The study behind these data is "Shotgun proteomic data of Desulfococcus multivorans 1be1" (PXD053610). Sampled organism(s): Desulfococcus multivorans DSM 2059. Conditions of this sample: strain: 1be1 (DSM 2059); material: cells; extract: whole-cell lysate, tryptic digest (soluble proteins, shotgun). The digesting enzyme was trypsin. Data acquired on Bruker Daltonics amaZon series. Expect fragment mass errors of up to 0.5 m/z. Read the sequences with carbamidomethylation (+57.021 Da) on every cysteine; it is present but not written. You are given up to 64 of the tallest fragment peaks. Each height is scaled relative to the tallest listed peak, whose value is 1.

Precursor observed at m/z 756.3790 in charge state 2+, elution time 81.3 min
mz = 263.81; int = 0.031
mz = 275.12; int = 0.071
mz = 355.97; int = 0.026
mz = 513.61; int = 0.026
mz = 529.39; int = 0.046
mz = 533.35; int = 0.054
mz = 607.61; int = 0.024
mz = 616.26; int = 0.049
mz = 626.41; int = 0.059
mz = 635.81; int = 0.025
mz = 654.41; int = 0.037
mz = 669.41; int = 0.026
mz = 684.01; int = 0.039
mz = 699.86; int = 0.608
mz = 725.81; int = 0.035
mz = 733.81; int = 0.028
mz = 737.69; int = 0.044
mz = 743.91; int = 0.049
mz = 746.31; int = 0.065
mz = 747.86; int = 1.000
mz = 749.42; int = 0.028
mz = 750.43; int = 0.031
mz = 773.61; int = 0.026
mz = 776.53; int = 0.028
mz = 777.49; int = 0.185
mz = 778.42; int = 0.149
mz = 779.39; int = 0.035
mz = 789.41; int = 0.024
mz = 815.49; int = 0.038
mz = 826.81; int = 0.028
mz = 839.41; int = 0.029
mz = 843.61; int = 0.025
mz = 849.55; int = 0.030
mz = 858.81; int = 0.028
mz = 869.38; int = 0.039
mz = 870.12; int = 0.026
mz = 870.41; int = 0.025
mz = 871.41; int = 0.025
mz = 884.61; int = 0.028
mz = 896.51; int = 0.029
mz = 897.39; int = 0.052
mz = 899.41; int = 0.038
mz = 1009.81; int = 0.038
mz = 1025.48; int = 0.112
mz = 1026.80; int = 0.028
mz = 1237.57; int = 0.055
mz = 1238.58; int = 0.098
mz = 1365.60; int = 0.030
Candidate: EMLIEFSEEEKK
P(correct): 99%
Also possible: n/a
Formula: C66H106N14O24S; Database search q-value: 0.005; From protein: Rubrerythrin Rbr (dsmv_3768, S7U688); Position in protein: 38-49; Protein's organism: Desulfococcus multivorans; Measured neutral mass: 1510.743 Da
Annotated peaks:
mz = 263.81; int = 0.031; assignment = ?
mz = 275.12; int = 0.071; assignment = y2
mz = 355.97; int = 0.026; assignment = ?
mz = 513.61; int = 0.026; assignment = ?
mz = 529.39; int = 0.046; assignment = ?
mz = 533.35; int = 0.054; assignment = y4
mz = 607.61; int = 0.024; assignment = ?
mz = 616.26; int = 0.049; assignment = b5
mz = 626.41; int = 0.059; assignment = y10 2+
mz = 635.81; int = 0.025; assignment = ?
mz = 654.41; int = 0.037; assignment = ?
mz = 669.41; int = 0.026; assignment = ?
mz = 684.01; int = 0.039; assignment = ?
mz = 699.86; int = 0.608; assignment = ?
mz = 725.81; int = 0.035; assignment = ?
mz = 733.81; int = 0.028; assignment = ?
mz = 737.69; int = 0.044; assignment = ?
mz = 743.91; int = 0.049; assignment = ?
mz = 746.31; int = 0.065; assignment = ?
mz = 747.86; int = 1.000; assignment = prec-H2O 2+
mz = 749.42; int = 0.028; assignment = y6
mz = 750.43; int = 0.031; assignment = ?
mz = 773.61; int = 0.026; assignment = ?
mz = 776.53; int = 0.028; assignment = ?
mz = 777.49; int = 0.185; assignment = ?
mz = 778.42; int = 0.149; assignment = ?
mz = 779.39; int = 0.035; assignment = ?
mz = 789.41; int = 0.024; assignment = ?
mz = 815.49; int = 0.038; assignment = ?
mz = 826.81; int = 0.028; assignment = ?
mz = 839.41; int = 0.029; assignment = ?
mz = 843.61; int = 0.025; assignment = ?
mz = 849.55; int = 0.030; assignment = ?
mz = 858.81; int = 0.028; assignment = ?
mz = 869.38; int = 0.039; assignment = ?
mz = 870.12; int = 0.026; assignment = ?
mz = 870.41; int = 0.025; assignment = ?
mz = 871.41; int = 0.025; assignment = ?
mz = 884.61; int = 0.028; assignment = ?
mz = 896.51; int = 0.029; assignment = y7
mz = 897.39; int = 0.052; assignment = ?
mz = 899.41; int = 0.038; assignment = ?
mz = 1009.81; int = 0.038; assignment = ?
mz = 1025.48; int = 0.112; assignment = y8
mz = 1026.80; int = 0.028; assignment = ?
mz = 1237.57; int = 0.055; assignment = b10
mz = 1238.58; int = 0.098; assignment = ?
mz = 1365.60; int = 0.030; assignment = b11